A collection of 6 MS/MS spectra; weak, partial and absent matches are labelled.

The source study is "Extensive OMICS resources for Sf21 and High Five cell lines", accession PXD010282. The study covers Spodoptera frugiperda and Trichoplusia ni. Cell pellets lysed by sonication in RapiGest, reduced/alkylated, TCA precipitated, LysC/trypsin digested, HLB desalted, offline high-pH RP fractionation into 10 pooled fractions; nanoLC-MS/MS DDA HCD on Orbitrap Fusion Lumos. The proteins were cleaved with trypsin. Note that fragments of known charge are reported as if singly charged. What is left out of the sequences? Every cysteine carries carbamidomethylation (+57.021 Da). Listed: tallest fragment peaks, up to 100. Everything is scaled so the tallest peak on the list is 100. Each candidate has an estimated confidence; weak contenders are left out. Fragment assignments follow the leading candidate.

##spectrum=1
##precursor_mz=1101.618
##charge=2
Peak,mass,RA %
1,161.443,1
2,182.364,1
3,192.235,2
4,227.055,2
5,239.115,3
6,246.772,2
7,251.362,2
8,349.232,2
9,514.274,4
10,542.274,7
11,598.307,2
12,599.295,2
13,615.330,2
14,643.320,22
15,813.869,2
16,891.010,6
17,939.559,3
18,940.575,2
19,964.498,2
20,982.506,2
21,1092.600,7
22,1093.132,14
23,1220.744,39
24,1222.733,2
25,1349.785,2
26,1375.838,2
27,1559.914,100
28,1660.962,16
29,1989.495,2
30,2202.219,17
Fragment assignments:
239.115,HT internal
514.274,a5
542.274,b5
615.330,a6
643.320,b6
891.010,y16-NH3²⁺
939.559,y8
964.498,b9-H2O
982.506,b9
1092.600,p-H2O²⁺
1220.744,y11
1349.785,y12
1559.914,y14
1660.962,y15
2202.219,p
Candidates, best first:
#1 YGLAHTPLEPLAPAELLLQR, high, 90%
Calculated mass: 2201.2208 Da; Bond coverage: 5 of 19; From protein: Uncharacterized protein LOC113493393 (LOC113493393, A0A7E5VFT7); Order not fixed by the main ion series: Y1-H5, P7-L8, P10-A12, P13-R20

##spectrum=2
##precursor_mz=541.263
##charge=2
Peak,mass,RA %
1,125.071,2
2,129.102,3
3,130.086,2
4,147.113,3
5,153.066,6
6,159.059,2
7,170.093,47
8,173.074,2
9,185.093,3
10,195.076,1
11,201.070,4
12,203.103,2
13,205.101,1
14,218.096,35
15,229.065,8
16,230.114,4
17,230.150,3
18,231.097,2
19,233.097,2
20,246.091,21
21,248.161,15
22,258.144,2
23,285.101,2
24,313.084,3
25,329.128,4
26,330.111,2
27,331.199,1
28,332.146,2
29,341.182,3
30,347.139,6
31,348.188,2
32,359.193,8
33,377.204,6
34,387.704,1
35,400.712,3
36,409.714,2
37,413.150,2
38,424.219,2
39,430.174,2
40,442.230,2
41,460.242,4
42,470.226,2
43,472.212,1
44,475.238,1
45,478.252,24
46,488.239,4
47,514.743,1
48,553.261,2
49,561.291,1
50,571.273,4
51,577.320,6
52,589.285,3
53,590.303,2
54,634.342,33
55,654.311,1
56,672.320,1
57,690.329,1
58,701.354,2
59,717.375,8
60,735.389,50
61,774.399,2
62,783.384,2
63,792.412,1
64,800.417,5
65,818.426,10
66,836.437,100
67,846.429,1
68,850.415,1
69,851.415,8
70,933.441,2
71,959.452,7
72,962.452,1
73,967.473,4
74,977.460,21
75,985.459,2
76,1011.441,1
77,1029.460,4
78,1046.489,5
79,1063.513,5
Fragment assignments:
129.102,y1-H2O
130.086,y1-NH3
147.113,y1
185.093,TT-H2O internal
203.103,TT internal
205.101,MT-CO internal
218.096,a2
229.065,b2-NH3
230.150,y2-H2O
231.097,TE internal
233.097,MT internal
246.091,b2
248.161,y2
258.144,TGV internal
329.128,b3-H2O
330.111,b3-NH3
332.146,TET internal
347.139,b3
359.193,y3-H2O
377.204,y3
409.714,y8-H2O²⁺
430.174,b4-H2O
460.242,y4-H2O
475.238,y9-H2O²⁺
478.252,y4
577.320,y5
634.342,y6
717.375,y7-H2O
735.389,y7
818.426,y8-H2O
836.437,y8
967.473,y9
Candidates, best first:
#1 NMTTGVTETK, very high, 99%
Calculated mass: 1080.5121 Da; Bond coverage: 9 of 9; From protein: Flavin-containing monooxygenase (LOC113494838, A0A7E5VLR0); Order not fixed by the main ion series: none

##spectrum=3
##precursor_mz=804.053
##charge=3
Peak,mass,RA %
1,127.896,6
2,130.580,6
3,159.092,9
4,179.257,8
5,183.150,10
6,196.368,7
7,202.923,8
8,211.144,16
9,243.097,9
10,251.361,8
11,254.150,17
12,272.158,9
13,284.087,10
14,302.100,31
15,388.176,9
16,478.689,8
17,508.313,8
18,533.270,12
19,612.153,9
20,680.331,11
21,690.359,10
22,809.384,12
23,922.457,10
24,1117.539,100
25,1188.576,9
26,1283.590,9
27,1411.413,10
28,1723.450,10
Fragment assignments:
243.097,b2
533.270,y6
680.331,y7
809.384,y8
922.457,y9
Candidates, best first:
#1 [Acetyl]-AEGDVPLVTSFGGSEIEFGGNGTK, low, 60%

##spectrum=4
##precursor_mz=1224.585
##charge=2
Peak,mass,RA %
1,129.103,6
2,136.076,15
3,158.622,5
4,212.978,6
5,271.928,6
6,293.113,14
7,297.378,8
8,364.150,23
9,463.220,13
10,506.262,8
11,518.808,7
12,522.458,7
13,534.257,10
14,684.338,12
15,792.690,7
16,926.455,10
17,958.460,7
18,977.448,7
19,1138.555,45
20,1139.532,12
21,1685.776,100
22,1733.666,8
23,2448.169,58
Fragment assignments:
129.103,y1-H2O
136.076,immonium Y
293.113,YE internal
364.150,YEA internal
463.220,b4
506.262,a5
534.257,b5
684.338,y6
1138.555,y10
1139.532,y20²⁺
1685.776,y15
2448.169,p
Candidates, best first:
#1 AVYEATKPETGYPDIEGADFFK, high, 90%
Calculated mass: 2447.1533 Da; Bond coverage: 6 of 21; Order not fixed by the main ion series: A1-V2, Y3-E4, T6-K7, P8-Y12, P13-E16, G17-K22

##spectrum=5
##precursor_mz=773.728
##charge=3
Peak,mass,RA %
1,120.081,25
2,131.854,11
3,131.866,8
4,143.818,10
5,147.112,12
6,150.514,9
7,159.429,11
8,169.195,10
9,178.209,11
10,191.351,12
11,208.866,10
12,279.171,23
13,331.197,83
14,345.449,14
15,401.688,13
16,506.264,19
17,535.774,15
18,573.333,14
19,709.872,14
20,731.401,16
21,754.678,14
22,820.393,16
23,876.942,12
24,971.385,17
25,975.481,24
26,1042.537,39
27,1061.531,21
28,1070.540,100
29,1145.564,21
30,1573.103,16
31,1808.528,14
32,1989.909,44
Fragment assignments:
147.112,y1
331.197,y3
506.264,b4
535.774,y10-H2O²⁺
573.333,y5
731.401,y7
975.481,y9
1061.531,b9
1070.540,y10-H2O
1145.564,y11
Candidates, best first:
#1 KYDVPTLDELGLDESALEPSK, high, 90%
Calculated mass: 2318.1529 Da; Bond coverage: 8 of 20; From protein: Cryptochrome-1 (LOC113502467, A0A7E5WHK7); Order not fixed by the main ion series: K1-V4, P5-E9, G11-L12, D13-E14, S15-A16, L17-E18, P19-S20

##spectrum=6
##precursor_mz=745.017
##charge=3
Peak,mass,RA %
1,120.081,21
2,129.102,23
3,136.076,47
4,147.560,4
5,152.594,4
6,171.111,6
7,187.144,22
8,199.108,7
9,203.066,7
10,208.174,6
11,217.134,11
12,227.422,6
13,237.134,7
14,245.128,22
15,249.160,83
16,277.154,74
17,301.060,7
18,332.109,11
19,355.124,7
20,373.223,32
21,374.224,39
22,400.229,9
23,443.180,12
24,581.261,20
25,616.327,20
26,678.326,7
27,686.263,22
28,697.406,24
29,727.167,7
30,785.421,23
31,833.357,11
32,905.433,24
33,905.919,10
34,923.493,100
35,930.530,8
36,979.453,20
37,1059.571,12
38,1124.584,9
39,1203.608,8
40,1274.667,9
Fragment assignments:
120.081,immonium F
129.102,y1-H2O
136.076,immonium Y
199.108,PT internal
249.160,a2
277.154,b2
443.180,PTED internal
678.326,PESLNH internal
697.406,y6
905.433,y16²⁺
923.493,y8
1124.584,y10
Candidates, best first:
#1 LYFPTEDQDSNPESLNHVK, high, 90%
Calculated mass: 2232.0335 Da; Bond coverage: 5 of 18; From protein: DNA helicase MCM8 (LOC113501869, A0A7E5WE63); Order not fixed by the main ion series: L1-Y2, P4-D9, S10-N11, P12-E13, S14-K19